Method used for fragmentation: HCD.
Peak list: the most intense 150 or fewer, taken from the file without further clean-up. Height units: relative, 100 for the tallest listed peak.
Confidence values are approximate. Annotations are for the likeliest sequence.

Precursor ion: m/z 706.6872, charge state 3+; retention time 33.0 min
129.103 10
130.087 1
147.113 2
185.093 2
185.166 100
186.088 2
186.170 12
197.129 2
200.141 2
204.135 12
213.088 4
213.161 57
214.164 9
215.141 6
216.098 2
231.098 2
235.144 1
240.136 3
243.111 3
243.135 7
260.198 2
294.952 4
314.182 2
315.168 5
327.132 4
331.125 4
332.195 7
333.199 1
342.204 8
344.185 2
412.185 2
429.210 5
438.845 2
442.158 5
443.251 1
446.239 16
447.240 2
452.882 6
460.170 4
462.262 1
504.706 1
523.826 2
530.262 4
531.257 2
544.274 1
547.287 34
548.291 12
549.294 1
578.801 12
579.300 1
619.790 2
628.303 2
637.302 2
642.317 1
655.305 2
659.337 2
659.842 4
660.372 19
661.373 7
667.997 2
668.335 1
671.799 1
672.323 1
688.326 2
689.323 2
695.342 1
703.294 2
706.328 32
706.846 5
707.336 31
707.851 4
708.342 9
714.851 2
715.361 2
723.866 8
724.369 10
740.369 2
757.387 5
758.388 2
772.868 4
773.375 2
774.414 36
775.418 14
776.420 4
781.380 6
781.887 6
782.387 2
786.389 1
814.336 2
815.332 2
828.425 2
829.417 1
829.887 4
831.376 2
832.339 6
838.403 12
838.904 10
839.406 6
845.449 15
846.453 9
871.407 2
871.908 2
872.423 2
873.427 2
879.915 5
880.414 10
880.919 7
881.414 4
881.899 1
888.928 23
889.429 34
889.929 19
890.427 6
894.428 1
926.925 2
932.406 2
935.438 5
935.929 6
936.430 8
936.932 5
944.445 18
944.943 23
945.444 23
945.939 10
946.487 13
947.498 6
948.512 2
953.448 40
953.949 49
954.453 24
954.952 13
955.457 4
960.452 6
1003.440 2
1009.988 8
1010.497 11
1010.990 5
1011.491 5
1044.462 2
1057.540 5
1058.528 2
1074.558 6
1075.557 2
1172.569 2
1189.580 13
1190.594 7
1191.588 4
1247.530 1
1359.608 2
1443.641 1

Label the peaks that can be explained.
147.113 (y(1) +K), 204.135 (y(2) +G), 332.195 (y(3) +Q), 446.239 (y(4) +N), 547.287 (y(5) +T), 660.372 (y(6) +L), 774.414 (y(7) +N), 845.449 (y(8) +A), 1074.558 (y(10) +QT), 1189.580 (y(11) +D), 723.866 (y(13)++ +EK), 781.380 (y(14)++ +D), 838.403 (y(15)++ +N), 888.928 (y(16)++ +T), 953.448 (y(17)++ +E), 1009.988 (y(18)++ +L), 213.161 (b(2) +VL), 342.204 (b(3) +E), 443.251 (b(4) +T), 672.323 (b(6) +ND), 637.302 (b(11)++), 786.389 (b(14)++ +ANL), 129.103 (y(1)-H2O), 130.087 (y(1)-NH3), 314.182 (y(3)-H2O), 315.168 (y(3)-NH3), 429.210 (y(4)-NH3), 530.262 (y(5)-NH3), 757.387 (y(7)-NH3), 828.425 (y(8)-NH3), 1057.540 (y(10)-NH3), 1172.569 (y(11)-NH3), 772.868 (y(14)-NH3++), 829.887 (y(15)-NH3++), 879.915 (y(16)-H2O++), 880.414 (y(16)-NH3++), 944.445 (y(17)-H2O++), 944.943 (y(17)-NH3++), 185.166 (a(2)), 186.088 (AN internal), 197.129 (LT-H2O internal), 213.088 (ET-H2O internal), 215.141 (LT internal), 216.098 (TN internal), 231.098 (ET internal), 243.111 (NQ internal), 243.135 (LE internal), 331.125 (TND internal), 344.185 (LET internal), 460.170 (ETND internal), 186.170 (a(2) isotope), 214.164 (b(2) isotope), 333.199 (y(3) isotope), 447.240 (y(4) isotope), 548.291 (y(5) isotope), 549.294 (y(5) 2nd isotope), 661.373 (y(6) isotope), 724.369 (y(13)++ isotope), 758.388 (y(7)-NH3 isotope), 773.375 (y(14)-NH3++ isotope), 775.418 (y(7) isotope), 776.420 (y(7) 2nd isotope), 781.887 (y(14)++ isotope), 782.387 (y(14)++ 2nd isotope), 838.904 (y(15)++ isotope), 839.406 (y(15)++ 2nd isotope), 846.453 (y(8) isotope), 880.919 (y(16)-NH3++ isotope), 881.414 (y(16)-NH3++ 2nd isotope), 889.429 (y(16)++ isotope), 889.929 (y(16)++ 2nd isotope), 890.427 (y(16)++ 3rd isotope), 945.444 (y(17)-NH3++ isotope), 945.939 (y(17)-NH3++ 2nd isotope), 953.949 (y(17)++ isotope), 954.453 (y(17)++ 2nd isotope), 954.952 (y(17)++ 3rd isotope), 1010.497 (y(18)++ isotope), 1010.990 (y(18)++ 2nd isotope), 1011.491 (y(18)++ 3rd isotope), 1075.557 (y(10) isotope), 1190.594 (y(11) isotope), 1191.588 (y(11) 2nd isotope)

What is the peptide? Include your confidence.
- VLETNDEKDQTANLTNQGK (very strong, 99%)